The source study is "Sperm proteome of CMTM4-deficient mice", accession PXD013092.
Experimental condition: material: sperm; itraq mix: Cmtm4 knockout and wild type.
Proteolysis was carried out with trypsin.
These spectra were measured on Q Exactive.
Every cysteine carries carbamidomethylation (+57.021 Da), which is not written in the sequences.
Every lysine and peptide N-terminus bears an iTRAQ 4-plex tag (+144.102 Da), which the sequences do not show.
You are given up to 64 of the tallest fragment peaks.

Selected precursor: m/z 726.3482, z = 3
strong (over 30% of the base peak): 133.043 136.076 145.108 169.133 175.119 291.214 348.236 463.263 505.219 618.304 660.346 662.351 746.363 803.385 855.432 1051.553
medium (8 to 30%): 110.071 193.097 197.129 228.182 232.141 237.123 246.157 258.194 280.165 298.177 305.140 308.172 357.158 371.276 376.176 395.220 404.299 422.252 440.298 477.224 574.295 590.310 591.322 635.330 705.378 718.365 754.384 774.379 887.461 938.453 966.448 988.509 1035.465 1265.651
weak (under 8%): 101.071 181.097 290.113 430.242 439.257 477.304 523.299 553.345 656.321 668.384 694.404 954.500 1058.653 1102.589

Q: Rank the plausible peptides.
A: CAELQGYCPVTYQDGK
Conf.: 99%

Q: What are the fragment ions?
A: y1 at 291.214, y2 at 348.236, y3 at 463.263, y4 at 591.322, y5 at 754.384, y6 at 855.432, y7 at 954.500, y8 at 1051.553, b1 at 305.140, b2 at 376.176, b3 at 505.219, b4 at 618.304, b5 at 746.363, b6 at 803.385, b7 at 966.448, y4-NH3 at 574.295, a3 at 477.224, a4 at 590.310, a5 at 718.365, a7 at 938.453, int(PV-CO) at 169.133, int(PV) at 197.129, int(PVT-H2O) at 280.165, int(PVT) at 298.177, int(CPV) at 357.158, imm. Q at 101.071, imm. C(cam) at 133.043, imm. Y at 136.076, whole tag at 145.108